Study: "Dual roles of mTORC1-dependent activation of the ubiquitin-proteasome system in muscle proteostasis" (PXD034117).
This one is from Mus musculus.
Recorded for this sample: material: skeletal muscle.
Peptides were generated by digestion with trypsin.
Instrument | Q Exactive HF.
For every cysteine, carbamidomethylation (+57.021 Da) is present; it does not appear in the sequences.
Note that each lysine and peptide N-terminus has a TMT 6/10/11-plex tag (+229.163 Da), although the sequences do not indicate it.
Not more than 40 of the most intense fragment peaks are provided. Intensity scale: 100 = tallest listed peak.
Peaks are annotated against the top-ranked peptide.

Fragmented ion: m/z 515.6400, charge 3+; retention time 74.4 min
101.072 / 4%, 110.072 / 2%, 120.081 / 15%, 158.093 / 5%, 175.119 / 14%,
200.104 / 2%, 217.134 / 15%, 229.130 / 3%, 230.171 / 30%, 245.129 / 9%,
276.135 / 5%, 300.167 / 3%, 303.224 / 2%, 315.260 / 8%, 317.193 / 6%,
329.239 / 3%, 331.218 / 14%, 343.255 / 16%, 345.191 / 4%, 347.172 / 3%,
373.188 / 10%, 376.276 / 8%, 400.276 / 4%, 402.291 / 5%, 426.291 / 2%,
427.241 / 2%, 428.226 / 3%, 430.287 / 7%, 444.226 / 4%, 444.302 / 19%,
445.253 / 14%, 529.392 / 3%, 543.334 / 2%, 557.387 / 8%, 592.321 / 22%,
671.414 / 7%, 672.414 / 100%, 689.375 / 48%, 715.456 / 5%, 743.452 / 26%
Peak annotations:
| m/z | ion |
|---|---|
| 175.119 | y(1) +R |
| 317.193 | y(3) +AA |
| 445.253 | y(4) +Q |
| 592.321 | y(5) +F |
| 689.375 | y(6) +P |
| 345.191 | y(6) 2+ |
| 343.255 | b(1) +L |
| 444.302 | b(2) +T |
| 557.387 | b(3) +I |
| 672.414 | b(4) +D |
| 743.452 | b(5) +A |
| 158.093 | y(1)-NH3 |
| 229.130 | y(2)-NH3 |
| 300.167 | y(3)-NH3 |
| 427.241 | y(4)-H2O |
| 428.226 | y(4)-NH3 |
| 426.291 | b(2)-H2O |
| 315.260 | a(1) |
| 529.392 | a(3) |
| 715.456 | a(5) |
| 200.104 | internal QA |
| 217.134 | internal PF-CO |
| 245.129 | internal PF |
| 276.135 | internal FQ |
| 347.172 | internal FQA |
| 373.188 | internal PFQ |
| 444.226 | internal PFQA |
| 101.072 | imm. Q |
| 120.081 | imm. F |
| 230.171 | tag ion |
Proposed sequence: LTIDALPFQAAR
Estimated confidence: 99%
Modified residues: only the fixed ones
Calculated mass: 1543.8925 Da
Error: +3.7 ppm
Bonds covered: 10 of 11
Protein: Nebulin-related-anchoring protein (Nrap, Q80XB4)
Location: 1283-1294
Organism: Mus musculus